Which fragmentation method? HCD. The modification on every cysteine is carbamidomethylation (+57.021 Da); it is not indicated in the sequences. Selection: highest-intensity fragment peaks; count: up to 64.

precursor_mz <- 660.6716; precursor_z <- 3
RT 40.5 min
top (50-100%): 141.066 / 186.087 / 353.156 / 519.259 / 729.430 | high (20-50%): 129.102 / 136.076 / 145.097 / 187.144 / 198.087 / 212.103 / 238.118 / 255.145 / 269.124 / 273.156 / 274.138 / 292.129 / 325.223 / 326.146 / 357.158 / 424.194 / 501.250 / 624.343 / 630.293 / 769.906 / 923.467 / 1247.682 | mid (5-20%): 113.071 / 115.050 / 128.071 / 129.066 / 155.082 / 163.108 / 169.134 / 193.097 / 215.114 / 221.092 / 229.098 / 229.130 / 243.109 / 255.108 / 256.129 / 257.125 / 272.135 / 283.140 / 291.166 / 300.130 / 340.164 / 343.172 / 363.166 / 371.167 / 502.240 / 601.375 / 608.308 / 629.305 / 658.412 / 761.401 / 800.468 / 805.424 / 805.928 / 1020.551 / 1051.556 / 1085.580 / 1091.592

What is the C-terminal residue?
Lysine, written K.

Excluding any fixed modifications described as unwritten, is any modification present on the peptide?
Yes. Modification list: oxidation on M18.

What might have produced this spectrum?
GGAGGAAGYAPVKYIQPM(+15.99)QK (0.99)

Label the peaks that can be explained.
115.05,b2
129.10,y1-H2O
136.08,Imm-Y
186.09,b3
215.11,a4
243.11,b4
257.13,internal-AGGA
272.14,a5
292.13,internal-AGY
300.13,b5
325.22,internal-PVK
343.17,a6
353.16,b6-H2O
363.17,internal-AAGY
371.17,b6
424.19,b7-H2O
501.25,y4-H2O
519.26,y4
601.38,internal-PVKYI
624.34,y10²⁺
630.29,y5-NH3
729.43,internal-PVKYIQ
769.91,y13²⁺
805.42,y14²⁺
805.93,y14²⁺ isotope
923.47,y7
1051.56,y8
1247.68,y10

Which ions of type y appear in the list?
y4, y7, y8, y10, y13 and y14.

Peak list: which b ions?
b2, b3, b4, b5 and b6.

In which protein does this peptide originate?
Collagen alpha-2(VIII) chain (COL8A2, P25067), residues 30 to 49.

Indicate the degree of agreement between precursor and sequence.
The error is -0.3 ppm, given a calculated m/z of 660.6718.